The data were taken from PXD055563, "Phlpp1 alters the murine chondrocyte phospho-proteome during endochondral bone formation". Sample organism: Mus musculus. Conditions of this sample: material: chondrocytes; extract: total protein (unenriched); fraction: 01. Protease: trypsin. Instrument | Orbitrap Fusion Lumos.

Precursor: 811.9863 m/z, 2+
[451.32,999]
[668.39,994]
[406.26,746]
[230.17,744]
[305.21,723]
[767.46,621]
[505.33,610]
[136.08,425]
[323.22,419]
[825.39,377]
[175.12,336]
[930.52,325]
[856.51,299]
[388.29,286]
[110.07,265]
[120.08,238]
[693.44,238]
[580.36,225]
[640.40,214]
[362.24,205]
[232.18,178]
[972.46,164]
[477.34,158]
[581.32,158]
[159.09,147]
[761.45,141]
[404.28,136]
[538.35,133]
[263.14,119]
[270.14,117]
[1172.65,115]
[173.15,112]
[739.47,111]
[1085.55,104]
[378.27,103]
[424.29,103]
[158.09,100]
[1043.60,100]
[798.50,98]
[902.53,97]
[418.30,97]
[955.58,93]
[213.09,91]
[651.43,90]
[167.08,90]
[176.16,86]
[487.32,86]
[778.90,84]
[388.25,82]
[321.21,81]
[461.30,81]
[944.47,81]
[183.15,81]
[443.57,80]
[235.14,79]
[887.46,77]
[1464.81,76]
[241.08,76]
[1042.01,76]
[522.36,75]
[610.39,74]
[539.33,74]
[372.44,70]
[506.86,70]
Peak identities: 136.08 is Y immonium, 235.14 is int VY-28, 263.14 is int VY, 305.21 is tag ion, 378.27 is a1, 406.26 is b1, 451.32 is y1, 477.34 is a2, 487.32 is b2-18, 505.33 is b2, 580.36 is y2, 640.40 is a3, 668.39 is b3, 693.44 is y3, 739.47 is a4, 767.46 is b4, 856.51 is y4, 902.53 is a5, 930.52 is b5, 955.58 is y5, 1043.60 is b6, 1172.65 is b7
Likeliest peptide: [+304.2071]-TVYVYLEK[+304.2071]
Certainty: 99%
Other contenders: nothing close
Modifications: a TMTpro tag on the N-terminus and a TMTpro tag on K8
Molecular formula: C65[13C]14H125N11[15N]4O20
Precursor error: +0.3 ppm
Bond coverage: 7 of 7
From protein: Cohesin subunit SA-2 (Stag2, O35638)
Position in protein: 1017-1024
Species: Mus musculus
Probable second peptide in the scan: [+304.2071]-FEEDFISK[+304.2071], 2+, precursor 811.95. Ions: 538.35 is y2, 581.32 is b2, 651.43 is y3, 798.50 is y4, 825.39 is b4, 972.46 is b5, 1085.55 is b6